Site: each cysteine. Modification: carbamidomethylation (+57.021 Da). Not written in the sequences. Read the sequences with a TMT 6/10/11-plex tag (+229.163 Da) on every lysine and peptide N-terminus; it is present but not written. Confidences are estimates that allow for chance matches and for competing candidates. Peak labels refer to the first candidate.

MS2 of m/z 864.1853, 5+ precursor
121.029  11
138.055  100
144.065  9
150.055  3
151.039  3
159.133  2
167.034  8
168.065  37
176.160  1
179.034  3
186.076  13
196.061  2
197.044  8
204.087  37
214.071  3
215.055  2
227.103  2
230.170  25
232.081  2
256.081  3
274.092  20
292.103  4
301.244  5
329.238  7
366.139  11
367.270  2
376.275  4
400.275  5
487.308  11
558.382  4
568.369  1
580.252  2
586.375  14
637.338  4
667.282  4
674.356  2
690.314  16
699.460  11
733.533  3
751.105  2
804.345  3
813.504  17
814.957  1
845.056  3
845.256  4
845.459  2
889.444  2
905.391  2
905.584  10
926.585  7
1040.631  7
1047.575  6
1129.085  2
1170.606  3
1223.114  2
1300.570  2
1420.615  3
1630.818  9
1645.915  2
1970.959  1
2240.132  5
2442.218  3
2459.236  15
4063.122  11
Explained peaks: -
What it could be: no peptide assigned
Measured neutral mass: 4315.890 Da

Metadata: Organism(s): Homo sapiens. The sample: strain: hiPSC-derived retinal pigment epithelium (from IMR-90 fibroblast iPSCs); material: cells. Proteolysis: trypsin. Mass spectrometer: Q Exactive. The peak lists were processed by MaxQuant, which moves fragments of known charge to their 1+ m/z.